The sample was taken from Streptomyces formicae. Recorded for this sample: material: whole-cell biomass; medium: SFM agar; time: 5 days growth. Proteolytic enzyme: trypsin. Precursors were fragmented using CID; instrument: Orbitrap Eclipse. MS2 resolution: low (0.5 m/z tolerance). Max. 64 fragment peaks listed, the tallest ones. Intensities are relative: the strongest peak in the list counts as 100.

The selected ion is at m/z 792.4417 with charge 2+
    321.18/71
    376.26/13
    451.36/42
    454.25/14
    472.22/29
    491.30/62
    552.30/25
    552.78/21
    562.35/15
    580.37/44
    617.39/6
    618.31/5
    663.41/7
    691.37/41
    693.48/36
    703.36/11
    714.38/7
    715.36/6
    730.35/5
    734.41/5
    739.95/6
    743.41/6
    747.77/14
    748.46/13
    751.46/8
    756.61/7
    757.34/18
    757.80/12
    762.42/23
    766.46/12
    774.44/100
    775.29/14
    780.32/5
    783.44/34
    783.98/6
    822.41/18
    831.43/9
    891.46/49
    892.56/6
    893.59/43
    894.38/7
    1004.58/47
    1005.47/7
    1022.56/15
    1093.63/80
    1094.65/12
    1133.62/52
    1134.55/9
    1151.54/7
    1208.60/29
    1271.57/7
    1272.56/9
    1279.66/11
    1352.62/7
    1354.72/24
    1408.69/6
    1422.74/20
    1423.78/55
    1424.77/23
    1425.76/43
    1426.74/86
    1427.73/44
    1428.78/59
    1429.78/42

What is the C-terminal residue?
Residue: lysine (K).

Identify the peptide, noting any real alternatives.
- [TMTpro]-ADAEAEIEK[TMTpro] (confidence 99%)

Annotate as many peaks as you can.
376.26 [b(1)], 451.36 [y(1)], 491.30 [b(2)], 562.35 [b(3)], 580.37 [y(2)], 663.41 [a(4)], 691.37 [b(4)], 693.48 [y(3)], 734.41 [a(5)], 762.42 [b(5)], 783.44 [prec-H2O++], 822.41 [y(4)], 891.46 [b(6)], 892.56 [b(6) isotope], 893.59 [y(5)], 1004.58 [b(7)], 1022.56 [y(6)], 1093.63 [y(7)], 1094.65 [y(7) isotope], 1133.62 [b(8)], 1134.55 [b(8) isotope], 1208.60 [y(8)]

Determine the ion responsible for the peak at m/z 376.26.
The m/z 376.26 peak is b(1), meaning the first residue (A), charge 1+.